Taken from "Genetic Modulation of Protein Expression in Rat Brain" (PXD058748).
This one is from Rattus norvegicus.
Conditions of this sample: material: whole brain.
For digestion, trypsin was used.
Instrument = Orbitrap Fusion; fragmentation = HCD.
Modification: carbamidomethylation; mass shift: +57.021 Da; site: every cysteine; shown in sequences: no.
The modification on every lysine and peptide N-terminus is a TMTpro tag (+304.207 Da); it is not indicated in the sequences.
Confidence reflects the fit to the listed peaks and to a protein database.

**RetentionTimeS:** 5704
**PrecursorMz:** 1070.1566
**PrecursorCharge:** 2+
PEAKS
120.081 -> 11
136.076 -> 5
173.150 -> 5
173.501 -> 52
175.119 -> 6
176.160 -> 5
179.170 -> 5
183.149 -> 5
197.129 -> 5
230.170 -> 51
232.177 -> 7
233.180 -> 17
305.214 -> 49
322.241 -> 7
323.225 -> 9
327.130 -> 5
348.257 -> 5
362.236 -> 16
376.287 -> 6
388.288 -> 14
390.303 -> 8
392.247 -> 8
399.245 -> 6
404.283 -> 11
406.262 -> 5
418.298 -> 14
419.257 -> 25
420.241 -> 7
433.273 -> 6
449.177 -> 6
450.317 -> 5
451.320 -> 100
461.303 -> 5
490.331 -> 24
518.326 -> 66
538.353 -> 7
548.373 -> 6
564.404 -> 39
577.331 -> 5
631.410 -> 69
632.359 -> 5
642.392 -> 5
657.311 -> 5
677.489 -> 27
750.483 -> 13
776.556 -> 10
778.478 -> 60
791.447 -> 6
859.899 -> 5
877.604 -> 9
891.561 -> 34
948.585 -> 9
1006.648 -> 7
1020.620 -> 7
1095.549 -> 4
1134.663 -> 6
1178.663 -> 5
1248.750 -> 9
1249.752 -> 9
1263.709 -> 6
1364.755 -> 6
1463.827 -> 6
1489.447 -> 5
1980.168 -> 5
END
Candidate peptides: {"GGVLFIGANETVLLK": 0.99}
PTMs: only the fixed ones | Elemental formula: C87[13C]14H169N19[15N]4O26 | Calculated monoisotopic mass: 2138.2960 Da | Error: +1.2 ppm | Share of listed intensity explained: 61% | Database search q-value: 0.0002 | Neutral mass: 2138.299 Da
Peak labels: 120.081 = immonium F | 305.214 = intact tag | 362.236 = b1+ | 419.257 = b2+ | 451.320 = y1+ | 490.331 = a3+ | 518.326 = b3+ | 564.404 = y2+ | 631.410 = b4+ | 677.489 = y3+ | 750.483 = a5+ | 776.556 = y4+ | 778.478 = b5+ | 877.604 = y5+ | 891.561 = b6+ | 948.585 = b7+ | 1006.648 = y6+ | 1248.750 = y9+ | 1249.752 = y9+ M+1